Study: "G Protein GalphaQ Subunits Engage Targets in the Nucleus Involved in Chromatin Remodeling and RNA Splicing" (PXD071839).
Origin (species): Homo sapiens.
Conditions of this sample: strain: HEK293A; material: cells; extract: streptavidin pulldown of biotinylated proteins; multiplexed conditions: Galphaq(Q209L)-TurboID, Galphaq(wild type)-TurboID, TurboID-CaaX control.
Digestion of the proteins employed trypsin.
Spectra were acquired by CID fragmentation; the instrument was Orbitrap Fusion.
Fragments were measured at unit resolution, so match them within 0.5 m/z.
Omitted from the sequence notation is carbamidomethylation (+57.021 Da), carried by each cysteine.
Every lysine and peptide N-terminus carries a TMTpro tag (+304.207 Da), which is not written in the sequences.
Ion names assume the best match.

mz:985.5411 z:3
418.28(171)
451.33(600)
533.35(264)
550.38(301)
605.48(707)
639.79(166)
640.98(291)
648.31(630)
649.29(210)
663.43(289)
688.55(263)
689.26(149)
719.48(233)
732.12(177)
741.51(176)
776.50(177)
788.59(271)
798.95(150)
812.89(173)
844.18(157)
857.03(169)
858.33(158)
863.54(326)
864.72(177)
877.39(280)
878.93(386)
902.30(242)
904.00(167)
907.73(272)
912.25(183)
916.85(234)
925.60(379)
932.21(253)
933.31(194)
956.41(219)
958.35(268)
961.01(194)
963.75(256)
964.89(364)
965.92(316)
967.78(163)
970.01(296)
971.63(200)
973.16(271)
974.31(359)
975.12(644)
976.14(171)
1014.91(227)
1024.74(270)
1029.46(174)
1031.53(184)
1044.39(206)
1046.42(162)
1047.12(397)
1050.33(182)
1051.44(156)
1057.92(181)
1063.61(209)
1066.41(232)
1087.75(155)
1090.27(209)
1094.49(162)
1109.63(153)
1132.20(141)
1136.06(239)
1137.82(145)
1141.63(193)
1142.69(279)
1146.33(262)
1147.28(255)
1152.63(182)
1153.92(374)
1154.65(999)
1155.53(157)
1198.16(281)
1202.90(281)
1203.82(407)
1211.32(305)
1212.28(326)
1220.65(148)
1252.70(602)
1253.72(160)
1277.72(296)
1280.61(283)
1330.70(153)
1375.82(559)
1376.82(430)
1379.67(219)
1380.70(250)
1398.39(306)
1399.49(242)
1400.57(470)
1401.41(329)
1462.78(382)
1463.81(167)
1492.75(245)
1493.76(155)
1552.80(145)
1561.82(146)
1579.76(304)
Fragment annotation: [(451.33, "y1 +K"), (550.38, "y2 +V"), (663.43, "y3 +L"), (776.50, "y4 +L"), (863.54, "y5 +S"), (1141.63, "y7 +YD"), (639.79, "y8(2+) +H"), (1375.82, "y9 +P"), (688.55, "y9(2+)"), (1462.78, "y10 +S"), (732.12, "y10(2+)"), (788.59, "y11(2+) +I"), (902.30, "y14(2+) +GAV"), (1153.92, "y19(2+)"), (418.28, "b1 +L"), (648.31, "b3 +DN(+0.98)"), (877.39, "b6 +ASA"), (1152.63, "b8 +FQ"), (1280.61, "b10 +GA"), (1379.67, "b11 +V"), (1492.75, "b12 +I"), (1579.76, "b13 +S"), (907.73, "b15(2+) +PH"), (1046.42, "b17(2+) +YD"), (1090.27, "b18(2+) +S"), (1252.70, "b21(2+) +LLV"), (1561.82, "b13-H2O"), (533.35, "b2 or y2-NH3"), (649.29, "b3 M+1"), (864.72, "y5 M+1"), (1376.82, "y9 M+1"), (1463.81, "y10 M+1"), (1493.76, "b12 M+1")]
Proposed sequence: LDN(+0.98)ASAFQGAVISPHYDSLLVK
Probability correct: 98%
Mods: deamidation on N3
Theoretical neutral mass: 2953.6046 Da
Mass error: -1.1 ppm
Taxon: Homo sapiens
Order not fixed by the main ion series: D2-N3, A4-A6, F7-Q8, G9-A10, Y16-D17